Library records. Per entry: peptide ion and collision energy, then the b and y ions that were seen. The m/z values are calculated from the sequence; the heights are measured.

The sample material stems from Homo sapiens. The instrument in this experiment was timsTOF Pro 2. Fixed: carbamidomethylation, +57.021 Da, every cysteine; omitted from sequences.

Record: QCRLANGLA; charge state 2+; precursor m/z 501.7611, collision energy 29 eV
445.198 100 b3
558.282 40 b4
629.319 52 b5
714.426 41 y7
743.362 74 b6
800.383 59 b7
874.456 62 y8
913.467 56 b8

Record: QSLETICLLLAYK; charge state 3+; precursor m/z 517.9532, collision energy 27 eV
310.176 97 y2
440.752 87 y7(2+)
494.297 100 y4
607.381 66 y5
672.356 46 b6
720.465 35 y6
832.387 56 b7
880.496 68 y7

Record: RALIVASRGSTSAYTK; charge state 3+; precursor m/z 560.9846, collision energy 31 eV
248.160 20 y2
434.280 24 b8(2+)
454.314 22 b4
482.261 21 y4
485.751 23 y9(2+)
553.382 25 b5
556.830 26 b11(2+)
564.786 4 y11(2+)
600.346 23 b12(2+)
614.320 20 y12(2+)
624.419 22 b6
635.865 49 b13(2+)
670.341 16 y6
717.397 100 b14(2+)
762.923 20 y15(2+)
767.920 51 b15(2+)
814.394 14 y8
1128.564 20 y11

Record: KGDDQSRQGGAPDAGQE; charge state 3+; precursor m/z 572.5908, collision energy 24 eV
404.178 38 y4
416.178 33 b4
550.758 41 b11(2+)
616.257 24 y6
656.797 100 b13(2+)
692.316 71 b14(2+)
720.827 61 b15(2+)
784.856 59 b16(2+)

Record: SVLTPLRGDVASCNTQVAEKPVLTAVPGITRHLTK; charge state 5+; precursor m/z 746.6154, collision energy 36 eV
248.160 44 y2
300.192 48 b3
470.267 45 b9(2+)
511.809 100 y9(2+)
519.801 73 b10(2+)
755.452 35 y6
801.988 50 y15(2+)
866.036 32 y16(2+)
925.558 21 y8
966.075 29 y18(2+)
1015.610 61 y19(2+)
1022.611 53 y9
1121.679 36 y10

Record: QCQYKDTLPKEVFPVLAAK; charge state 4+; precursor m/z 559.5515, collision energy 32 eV
218.150 25 y2
289.096 18 b2
289.187 15 y3
299.700 20 y6(2+)
402.271 28 y4
417.155 11 b3
462.698 21 b7(2+)
501.340 25 y5
551.337 17 y10(2+)
580.218 15 b4
598.392 100 y6
599.863 18 y11(2+)
656.405 20 y12(2+)
696.335 16 b11(2+)
745.461 8 y7
823.340 8 b6
844.529 11 y8
917.464 7 b15(2+)
924.388 8 b7
973.572 16 y9
1037.472 5 b8
1101.667 8 y10
1134.525 8 b9
1198.719 8 y11
1262.620 9 b10
1391.662 6 b11
1637.799 1 b13

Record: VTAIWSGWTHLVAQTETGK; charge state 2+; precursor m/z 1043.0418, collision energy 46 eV
272.160 53 b3
385.245 100 b4
535.272 39 y5
734.368 52 y7
901.457 36 b8
1139.563 39 b10
1252.647 36 b11
1351.716 47 b12
1422.753 8 b13
1427.728 48 y13

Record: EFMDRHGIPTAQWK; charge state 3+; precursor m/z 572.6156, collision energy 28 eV
333.192 24 y2
365.698 51 y6(2+)
437.187 31 b7(2+)
461.251 25 y3
493.729 60 b8(2+)
523.186 21 b4
532.288 18 y4
597.331 22 y10(2+)
633.336 21 y5
654.844 72 y11(2+)
679.287 15 b5
692.327 29 b12(2+)
720.364 33 y12(2+)
730.388 100 y6
785.367 27 b13(2+)
793.898 31 y13(2+)
816.346 13 b6
843.472 19 y7
873.367 27 b7
900.494 13 y8
986.451 51 b8

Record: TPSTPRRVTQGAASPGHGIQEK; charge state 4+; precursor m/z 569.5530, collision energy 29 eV
276.155 52 y2
356.193 61 y6(2+)
387.187 37 b4
433.230 77 y8(2+)
512.265 80 y10(2+)
517.298 50 y4
562.812 54 b10(2+)
574.320 65 y5
626.841 84 b12(2+)
662.360 95 b13(2+)
690.847 55 y14(2+)
705.876 100 b14(2+)
711.378 45 y6
768.400 32 y7
782.913 66 b16(2+)
851.443 74 b17(2+)
1039.048 5 y20(2+)

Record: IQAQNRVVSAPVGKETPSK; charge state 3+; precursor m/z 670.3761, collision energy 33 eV
234.145 47 y2
242.150 26 b2
313.187 42 b3
331.198 31 y3
345.195 25 y6(2+)
356.198 41 b6(2+)
373.706 65 y7(2+)
405.733 46 b7(2+)
432.245 25 y4
455.267 34 b8(2+)
471.766 100 y9(2+)
498.783 38 b9(2+)
507.285 55 y10(2+)
534.301 55 b10(2+)
550.801 58 y11(2+)
561.288 23 y5
600.335 39 y12(2+)
689.383 27 y6
727.920 42 y14(2+)
746.404 33 y7
784.941 41 y15(2+)
789.442 35 b15(2+)
810.458 24 b7
845.473 17 y8
848.971 40 y16(2+)
884.489 66 y17(2+)
909.526 23 b8
942.525 66 y9
948.518 40 y18(2+)
996.559 32 b9
1013.563 31 y10
1067.596 31 b10
1100.595 28 y11
1263.717 31 b12
1320.738 18 b13

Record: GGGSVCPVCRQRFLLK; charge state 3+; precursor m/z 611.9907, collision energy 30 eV
259.104 16 b4
358.172 14 b5
373.281 14 y3
560.824 13 y8(2+)
610.358 11 y9(2+)
658.885 39 y10(2+)
676.450 7 y5
714.324 7 b8
738.900 100 y11(2+)
787.888 11 b14(2+)
788.434 32 y12(2+)
804.509 13 y6
831.950 26 y13(2+)
844.430 22 b15(2+)
860.461 8 y14(2+)

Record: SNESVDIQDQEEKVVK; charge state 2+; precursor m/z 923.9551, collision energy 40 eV
517.225 100 b5
632.252 69 b6
745.336 29 b7
859.488 33 y7
873.395 28 b8
974.515 42 y8
988.422 73 b9
1102.574 76 y9

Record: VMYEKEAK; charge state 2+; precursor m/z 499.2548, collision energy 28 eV
475.287 84 y4
604.330 60 y5
767.393 83 y6
780.360 42 b6
898.434 100 y7